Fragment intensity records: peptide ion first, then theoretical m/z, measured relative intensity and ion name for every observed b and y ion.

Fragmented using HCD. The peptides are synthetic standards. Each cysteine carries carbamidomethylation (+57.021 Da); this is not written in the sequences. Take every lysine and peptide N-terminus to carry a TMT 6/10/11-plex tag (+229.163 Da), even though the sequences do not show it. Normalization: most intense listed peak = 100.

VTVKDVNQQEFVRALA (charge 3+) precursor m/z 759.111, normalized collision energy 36
203.139 -- 4 y2
274.176 -- 1 y3
329.239 -- 25 b1
430.277 -- 17 y4
443.810 -- 10 b4++
501.323 -- 100 b5++
529.346 -- 12 y5
550.858 -- 20 b6++
607.879 -- 32 b7++
671.908 -- 22 b8++
676.414 -- 18 y6
735.938 -- 17 b9++
800.459 -- 34 b10++
805.457 -- 11 y7
873.993 -- 26 b11++
923.523 -- 12 y14++
933.515 -- 10 y8
974.047 -- 23 y15++
1175.617 -- 12 y10
1274.685 -- 17 y11
1389.712 -- 6 y12

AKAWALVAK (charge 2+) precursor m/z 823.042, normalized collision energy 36
301.207 -- 15 b1
376.276 -- 100 y1
447.313 -- 59 y2
458.294 -- 7 b4++
493.813 -- 16 b5++
494.313 -- 5 y7++
546.381 -- 29 y3
550.355 -- 23 b6++
599.889 -- 17 b7++
635.408 -- 7 b8++
658.465 -- 45 b2
659.465 -- 32 y4
672.942 -- 18 y8++
729.502 -- 43 b3
730.502 -- 35 y5
915.582 -- 37 b4
916.582 -- 40 y6
986.619 -- 56 b5
987.619 -- 40 y7
1099.703 -- 56 b6
1198.771 -- 59 b7
1269.808 -- 29 b8
1344.877 -- 7 y8

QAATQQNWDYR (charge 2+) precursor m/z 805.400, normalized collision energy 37
175.119 -- 25 y1
338.182 -- 100 y2
358.229 -- 29 b1
429.266 -- 19 b2
453.209 -- 3 y3
500.303 -- 18 b3
601.351 -- 11 b4
639.289 -- 3 y4
729.409 -- 10 b5
753.331 -- 3 y5
857.468 -- 7 b6
881.390 -- 2 y6
971.511 -- 9 b7
1110.496 -- 4 y8
1181.533 -- 8 y9
1252.571 -- 15 y10
1272.617 -- 13 b9

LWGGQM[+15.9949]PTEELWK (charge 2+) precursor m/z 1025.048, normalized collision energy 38
343.254 -- 100 b1
376.276 -- 75 y1
529.334 -- 30 b2
562.355 -- 52 y2
586.355 -- 16 b3
643.377 -- 18 b4
675.439 -- 25 y3
771.435 -- 38 b5
804.482 -- 13 y4
918.471 -- 5 b6
933.524 -- 7 y5
1034.572 -- 2 y6
1131.625 -- 21 y7

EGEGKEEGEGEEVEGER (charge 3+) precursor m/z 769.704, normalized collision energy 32
175.119 -- 95 y1
304.162 -- 5 y2
359.213 -- 43 b1
361.183 -- 91 y3
416.234 -- 11 b2
480.282 -- 17 b5++
490.226 -- 14 y4
544.803 -- 31 b6++
545.277 -- 37 b3
589.294 -- 39 y5
602.298 -- 8 b4
609.324 -- 47 b7++
637.835 -- 18 b8++
702.356 -- 44 b9++
718.337 -- 28 y6
730.867 -- 23 b10++
795.388 -- 60 b11++
847.379 -- 6 y7
853.408 -- 5 y13++
859.910 -- 100 b12++
881.918 -- 33 y14++
904.401 -- 45 y8
909.444 -- 28 b13++
946.440 -- 5 y15++
959.556 -- 1 b5
973.965 -- 36 b14++
974.950 -- 47 y16++
1002.476 -- 13 b15++
1033.443 -- 8 y9
1066.997 -- 50 b16++
1088.599 -- 1 b6
1090.465 -- 44 y10
1217.641 -- 2 b7
1219.507 -- 19 y11
1348.550 -- 12 y12
1589.770 -- 3 b11
1762.829 -- 1 y14

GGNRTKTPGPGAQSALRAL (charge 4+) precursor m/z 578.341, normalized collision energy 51
132.102 -- 48 y1
203.139 -- 23 y2
287.192 -- 33 b1
307.682 -- 15 b4++
344.213 -- 55 b2
359.240 -- 59 y3
391.908 -- 19 b7+++
424.259 -- 8 b8+++
443.266 -- 38 b9+++
458.256 -- 47 b3
472.324 -- 49 y4
475.617 -- 16 b10+++
494.624 -- 61 b11+++
518.304 -- 38 b12+++
543.361 -- 50 y5
560.990 -- 50 b13+++
566.335 -- 8 y15+++
569.322 -- 24 y12++
587.359 -- 18 b7++
590.000 -- 16 b14+++
614.357 -- 16 b4
630.393 -- 100 y6
635.885 -- 11 b8++
656.383 -- 35 y17+++
664.396 -- 25 b9++
715.405 -- 38 b5
741.433 -- 70 b11++
758.452 -- 38 y7
776.952 -- 20 b12++
829.489 -- 20 y8
840.981 -- 9 b13++
884.497 -- 15 b14++
886.510 -- 48 y9
983.563 -- 27 y10
1040.585 -- 19 y11
1137.637 -- 37 y12

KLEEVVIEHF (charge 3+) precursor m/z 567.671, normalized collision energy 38
166.086 -- 5 y1
294.218 -- 3 b1++
303.145 -- 29 y2
350.760 -- 2 b2++
415.281 -- 11 b3++
432.188 -- 3 y3
479.802 -- 59 b4++
529.337 -- 91 b5++
578.871 -- 100 b6++
587.428 -- 3 b1
635.413 -- 23 b7++
699.934 -- 15 b8++
829.555 -- 2 b3
958.597 -- 4 b4
1057.666 -- 5 b5
1156.734 -- 5 b6